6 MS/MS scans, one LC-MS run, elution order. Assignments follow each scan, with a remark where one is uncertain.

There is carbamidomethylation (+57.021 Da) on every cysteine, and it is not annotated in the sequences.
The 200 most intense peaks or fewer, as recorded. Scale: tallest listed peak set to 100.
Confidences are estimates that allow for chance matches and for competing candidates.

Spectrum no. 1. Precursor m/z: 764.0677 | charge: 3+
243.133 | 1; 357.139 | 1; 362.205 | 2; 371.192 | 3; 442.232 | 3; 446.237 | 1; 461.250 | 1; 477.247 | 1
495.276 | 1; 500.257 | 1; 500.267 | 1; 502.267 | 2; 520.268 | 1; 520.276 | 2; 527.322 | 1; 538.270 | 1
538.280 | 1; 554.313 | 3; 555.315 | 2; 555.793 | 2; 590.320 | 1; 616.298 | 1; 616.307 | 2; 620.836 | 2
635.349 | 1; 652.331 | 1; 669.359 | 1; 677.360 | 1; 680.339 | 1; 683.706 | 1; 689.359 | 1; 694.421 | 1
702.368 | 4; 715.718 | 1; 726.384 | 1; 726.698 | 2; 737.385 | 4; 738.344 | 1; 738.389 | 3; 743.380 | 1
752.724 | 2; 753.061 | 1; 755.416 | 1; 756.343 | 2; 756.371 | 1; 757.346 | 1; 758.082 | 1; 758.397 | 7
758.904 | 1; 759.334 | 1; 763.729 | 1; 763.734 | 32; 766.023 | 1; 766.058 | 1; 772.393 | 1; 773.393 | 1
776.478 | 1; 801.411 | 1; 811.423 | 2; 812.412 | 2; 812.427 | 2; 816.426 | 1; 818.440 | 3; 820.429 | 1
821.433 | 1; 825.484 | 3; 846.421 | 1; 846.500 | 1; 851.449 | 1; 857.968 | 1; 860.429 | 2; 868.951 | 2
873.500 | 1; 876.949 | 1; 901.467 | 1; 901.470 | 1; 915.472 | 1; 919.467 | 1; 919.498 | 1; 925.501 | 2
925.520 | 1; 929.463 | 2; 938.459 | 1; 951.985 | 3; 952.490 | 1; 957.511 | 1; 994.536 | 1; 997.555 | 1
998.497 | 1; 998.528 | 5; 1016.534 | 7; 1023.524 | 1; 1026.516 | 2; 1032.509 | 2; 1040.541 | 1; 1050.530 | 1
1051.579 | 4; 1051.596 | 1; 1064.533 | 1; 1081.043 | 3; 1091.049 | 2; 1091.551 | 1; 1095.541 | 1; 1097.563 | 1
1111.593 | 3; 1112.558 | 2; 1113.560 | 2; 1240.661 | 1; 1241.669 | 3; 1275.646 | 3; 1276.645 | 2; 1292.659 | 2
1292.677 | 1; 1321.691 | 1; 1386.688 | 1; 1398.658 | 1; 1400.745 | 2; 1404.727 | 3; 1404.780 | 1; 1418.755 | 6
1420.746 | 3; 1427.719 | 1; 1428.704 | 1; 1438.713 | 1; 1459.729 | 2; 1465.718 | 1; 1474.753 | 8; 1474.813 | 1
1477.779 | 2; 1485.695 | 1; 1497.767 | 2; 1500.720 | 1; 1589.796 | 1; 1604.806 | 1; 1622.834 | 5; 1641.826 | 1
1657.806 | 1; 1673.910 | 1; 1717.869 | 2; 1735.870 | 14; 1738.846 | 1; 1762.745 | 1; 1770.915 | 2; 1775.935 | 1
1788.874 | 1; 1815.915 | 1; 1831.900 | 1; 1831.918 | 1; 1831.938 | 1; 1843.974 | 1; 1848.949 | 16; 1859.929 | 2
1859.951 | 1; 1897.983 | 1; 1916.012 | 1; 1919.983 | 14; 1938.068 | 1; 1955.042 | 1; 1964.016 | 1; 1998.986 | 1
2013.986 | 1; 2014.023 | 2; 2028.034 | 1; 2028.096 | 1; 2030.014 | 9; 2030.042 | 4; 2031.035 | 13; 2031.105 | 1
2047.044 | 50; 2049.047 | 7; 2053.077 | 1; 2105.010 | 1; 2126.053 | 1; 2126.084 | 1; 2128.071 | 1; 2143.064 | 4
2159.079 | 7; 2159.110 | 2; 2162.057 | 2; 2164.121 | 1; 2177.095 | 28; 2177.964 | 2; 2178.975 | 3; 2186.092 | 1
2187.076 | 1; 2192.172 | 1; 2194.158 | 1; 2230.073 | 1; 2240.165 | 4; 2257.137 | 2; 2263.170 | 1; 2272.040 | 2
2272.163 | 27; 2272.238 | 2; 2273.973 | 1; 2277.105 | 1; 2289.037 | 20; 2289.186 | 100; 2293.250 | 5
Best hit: IEQALNFAYKNPT(-h2o)ANISASQK
Estimated confidence: 70%
Fragment annotation: 362.205 [y3] | 520.276 [y5] | 818.440 [y8] | 901.470 [y9] | 998.528 [y10] | 1112.558 [y11] | 1240.661 [y12] | 620.836 [y12^2] | 702.368 [y13^2] | 1474.753 [y14] | 811.423 [y15^2] | 1735.870 [y16] | 1848.949 [y17] | 1919.983 [y18] | 2177.095 [y20] | 243.133 [b2] | 371.192 [b3] | 442.232 [b4] | 669.359 [b6] | 816.426 [b7] | 1050.530 [b9] | 1292.659 [b11] | 772.393 [b14^2] | 1657.806 [b15] | 1770.915 [b16] | 929.463 [b17^2] | 502.267 [y5-18] | 801.411 [y8-17] | 1095.541 [y11-17] | 1386.688 [y13-17] | 1604.806 [y15-17] | 1717.869 [y16-18] | 1831.918 [y17-17] | 951.985 [y18-17^2] | 2030.042 [y19-18] | 2031.035 [y19-17] | 2159.079 [y20-18] | 538.280 [b5-17] | 652.331 [b6-17] | 1032.509 [b9-18] | 1275.646 [b11-17] | 820.429 [b15-18^2] | 876.949 [b16-18^2] | 1998.986 [b19-17] | 2126.053 [b20-18] | 758.397 [precursor-17^3] | 446.237 [int(ALNF)] | 477.247 [int(AYKN)] | 952.490 [y18-17^2 isotope] | 1113.560 [y11 isotope] | 1276.645 [b11-17 isotope]

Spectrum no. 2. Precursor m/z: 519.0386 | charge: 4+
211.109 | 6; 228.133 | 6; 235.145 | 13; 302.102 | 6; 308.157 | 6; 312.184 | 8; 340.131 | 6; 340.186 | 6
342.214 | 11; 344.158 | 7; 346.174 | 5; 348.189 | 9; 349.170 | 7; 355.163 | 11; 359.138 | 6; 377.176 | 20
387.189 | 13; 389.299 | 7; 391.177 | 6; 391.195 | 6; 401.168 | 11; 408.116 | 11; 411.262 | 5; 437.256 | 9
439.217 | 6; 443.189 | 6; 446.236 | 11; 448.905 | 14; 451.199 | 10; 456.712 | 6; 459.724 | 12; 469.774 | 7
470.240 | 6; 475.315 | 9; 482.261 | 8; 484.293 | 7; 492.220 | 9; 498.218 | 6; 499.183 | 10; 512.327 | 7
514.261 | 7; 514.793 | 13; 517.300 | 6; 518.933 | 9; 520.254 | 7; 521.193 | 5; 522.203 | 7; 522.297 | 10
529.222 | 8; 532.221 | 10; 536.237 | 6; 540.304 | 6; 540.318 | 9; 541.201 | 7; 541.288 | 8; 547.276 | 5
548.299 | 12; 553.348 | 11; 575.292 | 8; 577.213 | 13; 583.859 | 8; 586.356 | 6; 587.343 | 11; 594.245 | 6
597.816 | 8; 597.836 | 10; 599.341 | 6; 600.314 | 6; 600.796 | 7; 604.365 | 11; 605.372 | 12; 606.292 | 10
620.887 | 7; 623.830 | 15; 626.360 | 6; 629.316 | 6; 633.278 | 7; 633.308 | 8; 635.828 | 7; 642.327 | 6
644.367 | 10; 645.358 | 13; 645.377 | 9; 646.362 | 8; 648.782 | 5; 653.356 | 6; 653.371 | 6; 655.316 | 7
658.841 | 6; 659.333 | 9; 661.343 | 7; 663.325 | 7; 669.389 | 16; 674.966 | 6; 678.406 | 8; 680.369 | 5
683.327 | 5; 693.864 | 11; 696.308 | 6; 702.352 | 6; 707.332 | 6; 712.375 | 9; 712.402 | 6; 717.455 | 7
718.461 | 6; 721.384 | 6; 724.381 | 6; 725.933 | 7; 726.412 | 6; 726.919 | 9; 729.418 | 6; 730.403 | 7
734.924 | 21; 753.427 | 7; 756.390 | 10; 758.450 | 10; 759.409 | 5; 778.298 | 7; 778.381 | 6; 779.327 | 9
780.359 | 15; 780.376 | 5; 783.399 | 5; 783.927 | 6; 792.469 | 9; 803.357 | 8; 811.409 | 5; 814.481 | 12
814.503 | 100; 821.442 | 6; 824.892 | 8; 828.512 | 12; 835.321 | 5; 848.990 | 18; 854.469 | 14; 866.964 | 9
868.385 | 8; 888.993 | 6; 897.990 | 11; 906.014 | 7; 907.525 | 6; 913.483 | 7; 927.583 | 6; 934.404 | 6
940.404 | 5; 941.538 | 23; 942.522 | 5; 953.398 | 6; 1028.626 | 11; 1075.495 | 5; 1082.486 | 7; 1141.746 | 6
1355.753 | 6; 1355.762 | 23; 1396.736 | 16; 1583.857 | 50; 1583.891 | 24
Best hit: VYNLDIN(deam)GLKNALSNAPKK
Estimated confidence: 20%
Lower-ranked matches: VYNLDINGLKNALSN(deam)APKK, 5%
Fragment annotation under the best match: 644.367 [y6] | 942.522 [y9] | 1355.762 [y13] | 734.924 [y14^2] | 1583.891 [y15] | 848.990 [y16^2] | 906.014 [y17^2] | 377.176 [b3] | 658.841 [b12^2] | 540.318 [y5-17] | 626.360 [y6-18] | 583.859 [y11-17^2] | 669.389 [y13-18^2] | 725.933 [y14-18^2] | 726.412 [y14-17^2] | 783.927 [y15-17^2] | 235.145 [a2] | 514.793 [precursor-17^4] | 726.919 [y14-17^2 isotope]

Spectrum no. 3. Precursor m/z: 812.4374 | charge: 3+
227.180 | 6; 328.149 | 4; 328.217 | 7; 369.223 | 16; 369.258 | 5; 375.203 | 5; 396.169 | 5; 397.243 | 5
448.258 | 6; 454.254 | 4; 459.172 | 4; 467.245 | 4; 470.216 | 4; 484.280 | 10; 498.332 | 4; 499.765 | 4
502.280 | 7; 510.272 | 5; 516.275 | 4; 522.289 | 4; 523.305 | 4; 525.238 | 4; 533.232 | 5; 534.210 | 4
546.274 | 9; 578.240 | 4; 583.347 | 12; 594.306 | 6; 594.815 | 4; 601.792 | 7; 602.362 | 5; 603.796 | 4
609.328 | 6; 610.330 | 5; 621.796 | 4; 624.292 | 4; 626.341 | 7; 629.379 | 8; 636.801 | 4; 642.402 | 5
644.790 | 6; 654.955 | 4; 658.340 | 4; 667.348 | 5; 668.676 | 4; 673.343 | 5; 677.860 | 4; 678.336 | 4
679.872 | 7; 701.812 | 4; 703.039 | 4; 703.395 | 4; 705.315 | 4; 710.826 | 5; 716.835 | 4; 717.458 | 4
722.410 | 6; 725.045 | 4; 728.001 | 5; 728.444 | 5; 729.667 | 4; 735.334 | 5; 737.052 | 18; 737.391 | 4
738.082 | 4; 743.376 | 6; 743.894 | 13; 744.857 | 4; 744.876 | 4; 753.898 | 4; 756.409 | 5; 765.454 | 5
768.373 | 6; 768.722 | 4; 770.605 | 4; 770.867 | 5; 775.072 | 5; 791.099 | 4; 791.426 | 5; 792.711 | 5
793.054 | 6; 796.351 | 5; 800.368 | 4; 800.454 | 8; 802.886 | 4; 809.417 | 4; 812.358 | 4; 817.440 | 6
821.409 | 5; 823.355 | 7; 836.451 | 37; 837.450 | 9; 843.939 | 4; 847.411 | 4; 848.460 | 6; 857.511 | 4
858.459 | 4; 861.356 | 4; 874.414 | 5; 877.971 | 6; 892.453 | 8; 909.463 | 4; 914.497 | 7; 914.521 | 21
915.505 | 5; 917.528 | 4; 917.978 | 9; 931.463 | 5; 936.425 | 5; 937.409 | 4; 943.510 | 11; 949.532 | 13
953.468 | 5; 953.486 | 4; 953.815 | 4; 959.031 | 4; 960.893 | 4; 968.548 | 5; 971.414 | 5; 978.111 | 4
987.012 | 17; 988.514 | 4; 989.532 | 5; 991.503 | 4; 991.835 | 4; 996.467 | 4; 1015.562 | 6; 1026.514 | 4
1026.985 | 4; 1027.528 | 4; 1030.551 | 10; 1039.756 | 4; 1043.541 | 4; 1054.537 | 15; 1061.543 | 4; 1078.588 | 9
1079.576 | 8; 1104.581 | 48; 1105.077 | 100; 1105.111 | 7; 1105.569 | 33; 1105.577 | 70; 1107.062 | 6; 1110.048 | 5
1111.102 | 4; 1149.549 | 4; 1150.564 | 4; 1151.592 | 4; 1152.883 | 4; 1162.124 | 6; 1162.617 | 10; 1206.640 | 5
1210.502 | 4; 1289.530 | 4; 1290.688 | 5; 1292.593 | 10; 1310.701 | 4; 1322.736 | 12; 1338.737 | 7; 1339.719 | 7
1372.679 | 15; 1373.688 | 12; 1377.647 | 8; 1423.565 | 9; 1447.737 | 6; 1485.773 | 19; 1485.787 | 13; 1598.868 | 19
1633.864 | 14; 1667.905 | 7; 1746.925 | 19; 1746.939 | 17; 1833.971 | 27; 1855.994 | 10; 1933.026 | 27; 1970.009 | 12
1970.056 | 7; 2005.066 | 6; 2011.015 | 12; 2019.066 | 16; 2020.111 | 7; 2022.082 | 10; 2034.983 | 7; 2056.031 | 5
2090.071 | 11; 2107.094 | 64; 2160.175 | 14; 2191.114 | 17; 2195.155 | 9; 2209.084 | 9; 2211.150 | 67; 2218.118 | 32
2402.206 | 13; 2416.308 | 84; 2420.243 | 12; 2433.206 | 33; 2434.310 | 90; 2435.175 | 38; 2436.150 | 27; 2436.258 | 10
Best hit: LITSSVSLKGNQQEINLSFVEK isolated at M+1
Estimated confidence: 60%
Lower-ranked matches: LITSSVSLKGNQ(deam)QEINLSFVEK, 10%; LITSSVSLKGN(deam)QQEINLSFVEK, 5%
Fragment annotation under the best match: 522.289 [y4] | 609.328 [y5] | 722.410 [y6] | 836.451 [y7] | 949.532 [y8] | 1078.588 [y9] | 1206.640 [y10] | 1633.864 [y14] | 817.440 [y14^2] | 1746.939 [y15] | 1833.971 [y16] | 1933.026 [y17] | 2020.111 [y18] | 2107.094 [y19] | 703.039 [y19^3] | 1104.581 [y20^2] | 227.180 [b2] | 328.217 [b3] | 502.280 [b5] | 1485.787 [b14] | 1598.868 [b15] | 1030.551 [b19^2] | 1061.543 [y9-17] | 744.876 [y13-17^2] | 2090.071 [y19-17] | 2191.114 [y20-17] | 397.243 [b4-18] | 484.280 [b5-18] | 583.347 [b6-18] | 1338.737 [b13-18] | 1339.719 [b13-17] | 848.460 [b16-17^2] | 2434.310 [precursor] | 610.330 [y5 isotope] | 837.450 [y7 isotope] | 1105.077 [y20^2 isotope] | 1105.569 [y20^2 2nd isotope] | 1105.577 [y20^2 2nd isotope]

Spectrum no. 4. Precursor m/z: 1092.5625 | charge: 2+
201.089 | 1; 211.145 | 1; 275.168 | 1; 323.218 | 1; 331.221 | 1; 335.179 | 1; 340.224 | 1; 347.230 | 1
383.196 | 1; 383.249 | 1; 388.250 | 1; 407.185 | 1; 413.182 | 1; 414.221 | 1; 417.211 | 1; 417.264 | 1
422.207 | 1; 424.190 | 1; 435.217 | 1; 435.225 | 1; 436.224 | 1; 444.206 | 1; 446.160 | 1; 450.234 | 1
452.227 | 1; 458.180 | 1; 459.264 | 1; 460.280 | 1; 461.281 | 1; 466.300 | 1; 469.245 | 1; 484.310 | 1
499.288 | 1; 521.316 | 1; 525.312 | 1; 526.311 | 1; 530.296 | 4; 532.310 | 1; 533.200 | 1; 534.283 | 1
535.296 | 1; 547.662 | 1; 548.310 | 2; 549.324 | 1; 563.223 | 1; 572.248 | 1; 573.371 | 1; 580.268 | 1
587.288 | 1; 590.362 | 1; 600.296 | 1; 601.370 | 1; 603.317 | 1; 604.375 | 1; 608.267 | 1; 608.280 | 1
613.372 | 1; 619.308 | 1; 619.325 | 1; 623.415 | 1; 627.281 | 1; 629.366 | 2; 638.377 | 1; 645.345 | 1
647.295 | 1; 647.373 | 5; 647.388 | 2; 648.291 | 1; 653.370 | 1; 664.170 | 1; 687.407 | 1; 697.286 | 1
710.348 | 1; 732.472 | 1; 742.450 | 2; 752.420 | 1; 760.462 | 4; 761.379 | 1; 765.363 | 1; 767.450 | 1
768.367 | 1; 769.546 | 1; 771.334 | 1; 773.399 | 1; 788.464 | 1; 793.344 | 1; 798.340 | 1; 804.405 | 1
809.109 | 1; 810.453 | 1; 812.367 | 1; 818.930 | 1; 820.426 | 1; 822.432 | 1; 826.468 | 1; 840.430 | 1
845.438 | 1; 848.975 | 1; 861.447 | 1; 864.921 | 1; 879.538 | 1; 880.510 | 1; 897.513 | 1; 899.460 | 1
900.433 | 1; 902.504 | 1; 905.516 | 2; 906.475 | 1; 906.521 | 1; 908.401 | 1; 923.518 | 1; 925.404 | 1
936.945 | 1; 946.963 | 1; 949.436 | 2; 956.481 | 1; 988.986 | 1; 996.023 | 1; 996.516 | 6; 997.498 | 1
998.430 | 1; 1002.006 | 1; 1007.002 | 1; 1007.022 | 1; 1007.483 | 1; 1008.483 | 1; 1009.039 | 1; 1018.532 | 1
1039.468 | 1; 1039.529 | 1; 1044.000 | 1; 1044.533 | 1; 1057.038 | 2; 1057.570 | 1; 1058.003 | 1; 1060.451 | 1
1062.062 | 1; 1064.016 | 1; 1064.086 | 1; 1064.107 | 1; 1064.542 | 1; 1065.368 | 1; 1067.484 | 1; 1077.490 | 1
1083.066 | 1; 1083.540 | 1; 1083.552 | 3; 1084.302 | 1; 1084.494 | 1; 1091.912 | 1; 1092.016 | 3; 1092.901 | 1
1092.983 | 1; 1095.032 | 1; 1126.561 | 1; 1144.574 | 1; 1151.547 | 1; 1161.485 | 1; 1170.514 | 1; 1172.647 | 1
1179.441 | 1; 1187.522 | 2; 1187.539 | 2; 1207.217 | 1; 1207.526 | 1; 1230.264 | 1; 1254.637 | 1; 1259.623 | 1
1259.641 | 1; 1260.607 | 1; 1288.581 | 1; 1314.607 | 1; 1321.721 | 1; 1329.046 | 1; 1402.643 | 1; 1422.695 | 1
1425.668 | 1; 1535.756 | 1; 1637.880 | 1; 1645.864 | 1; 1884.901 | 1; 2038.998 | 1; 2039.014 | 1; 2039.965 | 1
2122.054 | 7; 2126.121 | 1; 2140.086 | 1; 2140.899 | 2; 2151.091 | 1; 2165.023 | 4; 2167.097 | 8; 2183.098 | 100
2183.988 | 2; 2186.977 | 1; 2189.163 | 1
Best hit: GIYTIVLYDQN(deam)NTNIEALK isolated at M+1
Estimated confidence: 65%
Lower-ranked matches: GIYTIVLYDQ(deam)NNTNIEALK isolated at M+1, 20%
From protein: DUF3472 domain-containing protein (D1632_14290, A0A3M7LB49); Protein positions: 531-549
Fragment annotation under the best match: 460.280 [y4] | 573.371 [y5] | 687.407 [y6] | 788.464 [y7] | 902.504 [y8] | 1260.607 [y11] | 1007.022 [y17^2] | 2126.121 [y18] | 435.225 [b4] | 548.310 [b5] | 647.373 [b6] | 760.462 [b7] | 923.518 [b8] | 417.211 [b4-18] | 530.296 [b5-18] | 629.366 [b6-18] | 742.450 [b7-18] | 905.516 [b8-18] | 1083.066 [precursor-18^2] | 1083.552 [precursor-17^2] | 906.521 [b8-18 isotope]

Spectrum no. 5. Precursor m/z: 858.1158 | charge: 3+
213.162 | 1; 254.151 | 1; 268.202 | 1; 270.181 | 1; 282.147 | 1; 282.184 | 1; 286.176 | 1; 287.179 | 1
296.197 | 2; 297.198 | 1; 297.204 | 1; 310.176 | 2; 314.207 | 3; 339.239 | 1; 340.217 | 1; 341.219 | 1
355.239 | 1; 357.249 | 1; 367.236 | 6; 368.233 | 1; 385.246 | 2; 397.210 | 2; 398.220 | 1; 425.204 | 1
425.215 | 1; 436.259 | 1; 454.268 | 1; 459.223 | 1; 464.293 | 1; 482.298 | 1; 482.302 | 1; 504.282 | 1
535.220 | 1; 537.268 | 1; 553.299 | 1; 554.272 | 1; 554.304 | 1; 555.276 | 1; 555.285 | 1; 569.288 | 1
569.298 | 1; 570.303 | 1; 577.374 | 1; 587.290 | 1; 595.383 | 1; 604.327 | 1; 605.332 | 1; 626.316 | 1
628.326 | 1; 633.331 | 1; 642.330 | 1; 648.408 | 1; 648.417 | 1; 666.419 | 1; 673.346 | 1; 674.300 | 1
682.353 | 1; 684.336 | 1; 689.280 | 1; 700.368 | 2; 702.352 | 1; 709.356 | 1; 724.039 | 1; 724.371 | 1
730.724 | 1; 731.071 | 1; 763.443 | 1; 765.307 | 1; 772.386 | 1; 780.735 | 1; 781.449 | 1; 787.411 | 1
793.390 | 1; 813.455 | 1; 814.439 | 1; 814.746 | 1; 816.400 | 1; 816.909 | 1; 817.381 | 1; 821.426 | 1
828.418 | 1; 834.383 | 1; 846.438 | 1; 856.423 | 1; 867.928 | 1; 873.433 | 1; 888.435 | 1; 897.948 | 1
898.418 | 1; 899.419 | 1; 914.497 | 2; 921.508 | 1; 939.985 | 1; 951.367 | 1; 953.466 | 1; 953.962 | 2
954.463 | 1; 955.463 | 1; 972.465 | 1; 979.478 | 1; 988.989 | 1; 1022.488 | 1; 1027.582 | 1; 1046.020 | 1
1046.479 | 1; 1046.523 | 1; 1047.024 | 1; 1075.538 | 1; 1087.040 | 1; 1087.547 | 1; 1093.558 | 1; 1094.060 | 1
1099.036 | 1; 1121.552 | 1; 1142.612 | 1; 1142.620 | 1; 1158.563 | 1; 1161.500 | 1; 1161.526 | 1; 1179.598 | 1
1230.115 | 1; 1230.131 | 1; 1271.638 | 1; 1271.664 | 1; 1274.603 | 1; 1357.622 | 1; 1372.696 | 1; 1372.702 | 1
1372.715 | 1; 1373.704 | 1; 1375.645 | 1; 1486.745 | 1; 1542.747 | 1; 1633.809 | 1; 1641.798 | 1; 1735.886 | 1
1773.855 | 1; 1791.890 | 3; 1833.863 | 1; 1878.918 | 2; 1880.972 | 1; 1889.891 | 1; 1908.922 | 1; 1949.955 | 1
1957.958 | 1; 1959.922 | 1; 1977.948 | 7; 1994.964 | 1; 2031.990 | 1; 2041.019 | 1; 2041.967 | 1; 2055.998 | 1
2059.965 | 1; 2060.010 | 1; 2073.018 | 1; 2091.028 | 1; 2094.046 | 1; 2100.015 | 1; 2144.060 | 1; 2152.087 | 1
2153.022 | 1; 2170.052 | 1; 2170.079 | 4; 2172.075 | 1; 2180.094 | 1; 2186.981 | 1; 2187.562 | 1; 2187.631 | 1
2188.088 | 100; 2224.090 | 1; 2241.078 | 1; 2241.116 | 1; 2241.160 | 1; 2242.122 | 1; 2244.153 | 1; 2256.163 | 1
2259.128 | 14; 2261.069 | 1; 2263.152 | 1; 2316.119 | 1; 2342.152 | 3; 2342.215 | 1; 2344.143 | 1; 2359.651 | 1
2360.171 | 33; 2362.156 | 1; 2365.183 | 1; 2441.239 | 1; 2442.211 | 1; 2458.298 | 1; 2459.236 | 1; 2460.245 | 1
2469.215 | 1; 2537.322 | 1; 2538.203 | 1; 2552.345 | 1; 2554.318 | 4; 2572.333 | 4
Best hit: LVTAPLAN(deam)GTFNTQ(deam)DLTLFKDYK
Estimated confidence: 55%
Lower-ranked matches: LVTAPLAN(deam)GTFN(deam)TQDLTLFKDYK, 40%
Fragment annotation under the best match: 310.176 [y2] | 425.204 [y3] | 553.299 [y4] | 700.368 [y5] | 813.455 [y6] | 914.497 [y7] | 1027.582 [y8] | 1142.612 [y9] | 1271.664 [y10] | 1372.702 [y11] | 1486.745 [y12] | 1633.809 [y13] | 867.928 [y14^2] | 1791.890 [y15] | 953.962 [y16^2] | 1977.948 [y17] | 2091.028 [y18] | 1046.020 [y18^2] | 2188.088 [y19] | 2259.128 [y20] | 2360.171 [y21] | 2459.236 [y22] | 1230.131 [y22^2] | 213.162 [b2] | 314.207 [b3] | 385.246 [b4] | 482.298 [b5] | 595.383 [b6] | 666.419 [b7] | 781.449 [b8] | 2263.152 [b21] | 682.353 [y5-18] | 1889.891 [y16-17] | 1959.922 [y17-18] | 2073.018 [y18-18] | 2170.079 [y19-18] | 2241.116 [y20-18] | 1121.552 [y20-17^2] | 2342.152 [y21-18] | 2441.239 [y22-18] | 2442.211 [y22-17] | 296.197 [b3-18] | 367.236 [b4-18] | 464.293 [b5-18] | 577.374 [b6-18] | 648.408 [b7-18] | 763.443 [b8-18] | 921.508 [b10-18] | 1641.798 [b16-17] | 357.249 [a4] | 2572.333 [precursor] | 282.184 [int(APL)] | 397.210 [int(PLAN(deam))] | 504.282 [int(LFKD)] | 555.276 [int(PLAN(deam)GT)] | 297.198 [b3-18 isotope] | 554.304 [y4 isotope] | 954.463 [y16^2 isotope] | 1046.523 [y18^2 isotope] | 1047.024 [y18^2 2nd isotope] | 1373.704 [y11 isotope] | 2242.122 [y20-18 isotope]

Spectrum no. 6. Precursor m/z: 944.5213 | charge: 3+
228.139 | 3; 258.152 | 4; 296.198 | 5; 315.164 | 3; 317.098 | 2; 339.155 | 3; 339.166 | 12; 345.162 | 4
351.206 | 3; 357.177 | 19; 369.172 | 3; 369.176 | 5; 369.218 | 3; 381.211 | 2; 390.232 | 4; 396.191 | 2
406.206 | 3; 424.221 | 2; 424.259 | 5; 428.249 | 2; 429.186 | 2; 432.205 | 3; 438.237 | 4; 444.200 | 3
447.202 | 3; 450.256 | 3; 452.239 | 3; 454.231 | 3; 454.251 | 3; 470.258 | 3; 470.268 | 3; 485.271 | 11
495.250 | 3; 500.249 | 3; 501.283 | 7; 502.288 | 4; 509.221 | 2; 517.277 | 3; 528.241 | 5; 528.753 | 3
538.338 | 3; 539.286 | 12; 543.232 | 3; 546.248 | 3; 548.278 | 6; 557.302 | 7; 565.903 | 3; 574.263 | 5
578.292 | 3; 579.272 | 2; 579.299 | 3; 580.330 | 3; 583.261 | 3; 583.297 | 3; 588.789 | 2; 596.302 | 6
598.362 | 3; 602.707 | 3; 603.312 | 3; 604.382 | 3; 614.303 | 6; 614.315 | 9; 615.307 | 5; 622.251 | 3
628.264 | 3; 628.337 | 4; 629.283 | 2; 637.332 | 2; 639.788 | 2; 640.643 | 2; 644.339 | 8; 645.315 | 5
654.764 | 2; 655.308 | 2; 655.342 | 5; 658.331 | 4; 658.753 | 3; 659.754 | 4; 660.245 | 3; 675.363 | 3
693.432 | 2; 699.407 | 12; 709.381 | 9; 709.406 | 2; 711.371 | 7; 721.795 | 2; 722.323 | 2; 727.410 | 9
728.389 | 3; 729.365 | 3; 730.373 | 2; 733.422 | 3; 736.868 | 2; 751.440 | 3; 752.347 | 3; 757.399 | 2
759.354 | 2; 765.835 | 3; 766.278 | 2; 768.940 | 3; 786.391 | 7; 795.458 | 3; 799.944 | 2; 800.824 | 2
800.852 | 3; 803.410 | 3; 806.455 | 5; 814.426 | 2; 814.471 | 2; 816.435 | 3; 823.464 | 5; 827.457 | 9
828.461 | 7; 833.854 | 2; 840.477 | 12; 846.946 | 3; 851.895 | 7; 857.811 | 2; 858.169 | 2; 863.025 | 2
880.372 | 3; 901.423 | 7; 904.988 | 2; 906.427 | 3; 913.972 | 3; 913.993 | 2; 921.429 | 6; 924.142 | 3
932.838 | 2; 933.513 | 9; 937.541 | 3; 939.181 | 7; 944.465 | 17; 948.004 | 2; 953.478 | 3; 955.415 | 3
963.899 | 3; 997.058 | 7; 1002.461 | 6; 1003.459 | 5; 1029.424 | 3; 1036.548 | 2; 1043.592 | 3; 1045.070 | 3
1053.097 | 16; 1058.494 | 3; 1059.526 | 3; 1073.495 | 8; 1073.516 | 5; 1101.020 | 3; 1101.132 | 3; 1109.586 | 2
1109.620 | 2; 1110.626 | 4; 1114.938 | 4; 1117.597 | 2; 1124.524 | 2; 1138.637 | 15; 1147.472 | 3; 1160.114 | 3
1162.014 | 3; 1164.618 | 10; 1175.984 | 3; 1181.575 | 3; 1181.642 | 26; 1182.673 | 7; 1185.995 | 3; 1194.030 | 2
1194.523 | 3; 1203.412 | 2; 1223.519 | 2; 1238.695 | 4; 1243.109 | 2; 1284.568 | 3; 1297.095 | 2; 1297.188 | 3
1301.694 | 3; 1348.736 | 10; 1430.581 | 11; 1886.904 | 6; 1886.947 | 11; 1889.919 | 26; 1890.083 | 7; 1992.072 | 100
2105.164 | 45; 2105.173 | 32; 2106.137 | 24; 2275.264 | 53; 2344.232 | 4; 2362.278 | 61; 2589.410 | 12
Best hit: EINLSGIIPGNYIVAIETTTQTIN(deam)KK
Estimated confidence: 70%
Lower-ranked matches: EINLSGIIPGNYIVAIETTTQ(deam)TINKK, 15%
From protein: T9SS C-terminal target domain-containing protein (D1632_17690, A0A3M7L7F5); Protein positions: 246-271
Fragment annotation under the best match: 390.232 [y3] | 1164.618 [y10] | 1348.736 [y12] | 948.004 [y17^2] | 1992.072 [y18] | 2105.164 [y19] | 1053.097 [y19^2] | 1109.620 [y20^2] | 2275.264 [y21] | 2362.278 [y22] | 1181.642 [y22^2] | 2589.410 [y24] | 357.177 [b3] | 470.268 [b4] | 557.302 [b5] | 614.315 [b6] | 727.410 [b7] | 840.477 [b8] | 937.541 [b9] | 816.435 [y7-17] | 1101.132 [y20-17^2] | 2344.232 [y22-18] | 339.166 [b3-18] | 539.286 [b5-18] | 596.302 [b6-18] | 709.381 [b7-18] | 823.464 [b8-17] | 699.407 [a7] | 428.249 [int(INLS)] | 644.339 [int(PGNYIV)]

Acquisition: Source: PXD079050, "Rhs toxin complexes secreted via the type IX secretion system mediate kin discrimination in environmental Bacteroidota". Sample origin: Chryseobacterium nematophagum. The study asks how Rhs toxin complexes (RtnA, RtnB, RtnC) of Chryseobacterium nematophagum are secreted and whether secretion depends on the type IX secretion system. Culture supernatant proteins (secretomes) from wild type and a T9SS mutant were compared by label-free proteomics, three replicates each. Recorded for this sample: material: culture supernatant (secreted proteins); genotype: wild type; time: overnight culture; extract: TCA precipitation. Enzyme: trypsin. Spectrometer: timsTOF HT.